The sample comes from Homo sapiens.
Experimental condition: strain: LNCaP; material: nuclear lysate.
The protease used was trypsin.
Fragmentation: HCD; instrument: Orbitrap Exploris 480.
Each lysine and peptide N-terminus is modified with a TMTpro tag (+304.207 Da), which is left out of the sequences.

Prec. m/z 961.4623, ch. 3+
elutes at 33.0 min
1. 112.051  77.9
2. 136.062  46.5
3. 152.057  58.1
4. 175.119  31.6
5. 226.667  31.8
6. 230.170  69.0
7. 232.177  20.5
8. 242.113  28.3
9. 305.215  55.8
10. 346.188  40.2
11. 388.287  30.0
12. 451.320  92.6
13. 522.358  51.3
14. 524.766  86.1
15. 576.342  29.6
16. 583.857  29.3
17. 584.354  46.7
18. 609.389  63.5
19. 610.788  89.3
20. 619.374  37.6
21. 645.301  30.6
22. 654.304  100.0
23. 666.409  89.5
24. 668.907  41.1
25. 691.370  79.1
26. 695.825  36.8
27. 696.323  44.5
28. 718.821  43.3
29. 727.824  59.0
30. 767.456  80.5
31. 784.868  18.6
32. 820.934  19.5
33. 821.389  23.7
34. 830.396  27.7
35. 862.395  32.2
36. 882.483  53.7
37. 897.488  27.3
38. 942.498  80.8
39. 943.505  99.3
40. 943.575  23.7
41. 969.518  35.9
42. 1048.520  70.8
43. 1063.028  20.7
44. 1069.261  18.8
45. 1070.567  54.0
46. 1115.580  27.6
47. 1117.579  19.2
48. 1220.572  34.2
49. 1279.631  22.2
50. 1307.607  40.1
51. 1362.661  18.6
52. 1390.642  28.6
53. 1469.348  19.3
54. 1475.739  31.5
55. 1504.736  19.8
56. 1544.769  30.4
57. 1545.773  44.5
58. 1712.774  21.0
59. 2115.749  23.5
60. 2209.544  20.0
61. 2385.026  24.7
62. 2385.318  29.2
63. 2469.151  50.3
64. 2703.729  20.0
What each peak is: 451.32 (y1 +K) | 522.36 (y2 +A) | 609.39 (y3 +S) | 666.41 (y4 +G) | 767.46 (y5 +T) | 882.48 (y6 +D) | 969.52 (y7 +S) | 1070.57 (y8 +T) | 576.34 (b2 +RD) | 691.37 (b3 +D) | 346.19 (b3^2) | 1048.52 (b6 +IED) | 524.77 (b6^2) | 1220.57 (b8 +GD) | 610.79 (b8^2) | 1307.61 (b9 +S) | 654.30 (b9^2) | 727.82 (b10^2 +M(+15.99)) | 645.30 (b9-H2O^2) | 1390.64 (b10-CH4SO) | 718.82 (b10-H2O^2) | 862.40 (b13-H2O^2) | 305.22 (whole tag)
First choice: RDDIEDGDSM(+15.99)ISSATSDTGSAK (99%)
Modified residues: oxidation on M10
Chemical formula: C103[13C]14H194N28[15N]4O49S
Calculated mass: 2881.3744 Da
Protein match: Protein polybromo-1 (PBRM1, Q86U86)
Protein positions: 490-511
Species: Homo sapiens
Neutral mass: 2881.365 Da
Residues whose order the peaks leave open: R1-D2, I4-D6, G7-D8, I11-A14